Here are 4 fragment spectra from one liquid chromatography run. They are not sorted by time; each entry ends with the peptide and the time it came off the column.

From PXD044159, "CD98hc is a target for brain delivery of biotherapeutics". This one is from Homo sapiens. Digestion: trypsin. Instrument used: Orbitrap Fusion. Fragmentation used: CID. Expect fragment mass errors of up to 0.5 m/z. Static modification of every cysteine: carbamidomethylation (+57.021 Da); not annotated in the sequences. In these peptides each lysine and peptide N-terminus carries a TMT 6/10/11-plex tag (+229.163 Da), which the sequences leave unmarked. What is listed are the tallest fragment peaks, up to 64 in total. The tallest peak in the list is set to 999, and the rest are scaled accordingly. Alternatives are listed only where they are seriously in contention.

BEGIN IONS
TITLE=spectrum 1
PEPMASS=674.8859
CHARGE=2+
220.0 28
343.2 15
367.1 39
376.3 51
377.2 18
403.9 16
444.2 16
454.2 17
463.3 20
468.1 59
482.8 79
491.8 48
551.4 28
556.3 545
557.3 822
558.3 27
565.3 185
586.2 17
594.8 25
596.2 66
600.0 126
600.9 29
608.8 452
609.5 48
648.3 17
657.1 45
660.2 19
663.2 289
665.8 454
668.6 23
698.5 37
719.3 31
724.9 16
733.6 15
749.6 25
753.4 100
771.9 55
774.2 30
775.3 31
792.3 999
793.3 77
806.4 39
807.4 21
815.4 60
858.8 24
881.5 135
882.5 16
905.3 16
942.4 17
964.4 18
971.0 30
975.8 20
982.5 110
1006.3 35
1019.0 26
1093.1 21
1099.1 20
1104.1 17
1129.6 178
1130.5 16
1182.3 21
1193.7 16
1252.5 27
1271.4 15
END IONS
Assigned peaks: y2 +SN = 220.0 | y3 +F = 367.1 | y4 +T = 468.1 | y5 +Q = 596.2 | y7 +PV = 792.3 | b1 +I = 343.2 | b2 +T = 444.2 | b3 +I = 557.3 | b5 +PV = 753.4 | b6 +Q = 881.5 | b7 +T = 982.5 | b8 +F = 1129.6 | y7-H2O = 774.2 | y7-NH3 = 775.3 | precursor-H2O++ = 665.8 | b3 13C = 558.3 | y7 13C = 793.3 | b6 13C = 882.5 | b8 13C = 1130.5
Proposed peptide: ITIPVQTFSN [confident]
RT: 144.9 min

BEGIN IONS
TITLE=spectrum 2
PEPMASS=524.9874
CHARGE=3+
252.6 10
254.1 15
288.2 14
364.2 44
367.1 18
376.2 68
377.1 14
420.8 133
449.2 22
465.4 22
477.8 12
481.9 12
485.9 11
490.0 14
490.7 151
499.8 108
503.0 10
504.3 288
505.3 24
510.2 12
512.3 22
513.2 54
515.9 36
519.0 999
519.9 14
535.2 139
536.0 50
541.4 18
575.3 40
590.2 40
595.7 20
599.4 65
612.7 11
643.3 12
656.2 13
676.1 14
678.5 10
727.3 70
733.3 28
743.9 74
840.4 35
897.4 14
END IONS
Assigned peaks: y1 +K = 376.2 | y2 +Q = 504.3 | y3 +A = 575.3 | y5 +GT = 733.3 | b5 = 727.3 | b5++ = 364.2 | b6 +L = 840.4 | b6++ = 420.8 | b7++ +G = 449.2 | b8++ +T = 499.8 | b9++ +A = 535.2 | b10++ +Q = 599.4 | b8-H2O++ = 490.7 | b10-H2O++ = 590.2 | precursor-H2O+++ = 519.0 | y1 13C = 377.1 | y2 13C = 505.3
Proposed peptide: LAQNALGTAQK [confident]
RT: 65.6 min

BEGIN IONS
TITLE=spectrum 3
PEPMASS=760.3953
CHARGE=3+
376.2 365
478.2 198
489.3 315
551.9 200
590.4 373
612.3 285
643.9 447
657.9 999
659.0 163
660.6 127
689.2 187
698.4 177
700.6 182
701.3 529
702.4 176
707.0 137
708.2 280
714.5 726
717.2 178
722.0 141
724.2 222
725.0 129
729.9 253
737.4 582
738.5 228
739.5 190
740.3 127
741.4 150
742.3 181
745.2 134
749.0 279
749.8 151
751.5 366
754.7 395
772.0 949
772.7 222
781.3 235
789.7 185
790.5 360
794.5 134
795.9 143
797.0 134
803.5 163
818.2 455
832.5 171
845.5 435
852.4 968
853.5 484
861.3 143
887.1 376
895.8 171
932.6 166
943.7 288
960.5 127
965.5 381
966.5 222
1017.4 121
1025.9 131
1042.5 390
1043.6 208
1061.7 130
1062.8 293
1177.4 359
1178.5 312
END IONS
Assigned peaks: y1 +K = 376.2 | y2 +L = 489.3 | y3 +T = 590.4 | y4 +F = 737.4 | y5 +D = 852.4 | y6 +L = 965.5 | y7++ +H = 551.9 | y11++ = 789.7 | y14++ +IGD = 932.6 | b4 = 701.3 | b5 +C = 861.3 | b6 +V = 960.5 | b7 +G = 1017.4 | b8 +C = 1177.4 | b9++ +H = 657.9 | b10++ +L = 714.5 | b11++ +D = 772.0 | b12++ +F = 845.5 | b13++ +T = 895.8 | precursor-H2O+++ = 754.7 | b4 13C = 702.4 | y4 13C = 738.5 | y5 13C = 853.5 | y6 13C = 966.5 | b8 13C = 1178.5
Proposed peptide: WIGDCVGCHLDFTLK [confident]
RT: 147.5 min

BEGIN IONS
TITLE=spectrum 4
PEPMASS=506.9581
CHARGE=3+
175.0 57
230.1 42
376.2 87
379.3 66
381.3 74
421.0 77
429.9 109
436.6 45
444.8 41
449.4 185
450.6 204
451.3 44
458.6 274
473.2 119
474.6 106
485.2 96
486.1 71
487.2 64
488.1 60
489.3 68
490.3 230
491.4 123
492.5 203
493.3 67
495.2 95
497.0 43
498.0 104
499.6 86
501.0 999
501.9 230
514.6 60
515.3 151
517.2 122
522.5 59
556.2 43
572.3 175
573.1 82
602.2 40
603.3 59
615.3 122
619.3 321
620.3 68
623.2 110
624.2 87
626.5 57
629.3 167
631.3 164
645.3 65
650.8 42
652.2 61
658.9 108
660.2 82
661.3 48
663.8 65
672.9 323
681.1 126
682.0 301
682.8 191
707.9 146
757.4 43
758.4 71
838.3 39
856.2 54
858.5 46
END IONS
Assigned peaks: y1 +R = 175.0 | y5 = 619.3 | y7++ +IR = 444.8 | b3 +TGE = 517.2 | b4 +N = 631.3 | b6++ +IR = 450.6 | b7++ +P = 499.6 | b8++ +F = 573.1 | b9++ +I = 629.3 | b10++ +S = 672.9 | b7-H2O++ = 490.3 | a3 = 489.3 | precursor-H2O+++ = 501.0 | y5 13C = 620.3
Proposed peptide: TGENIRPFISR [confident]
RT: 50.9 min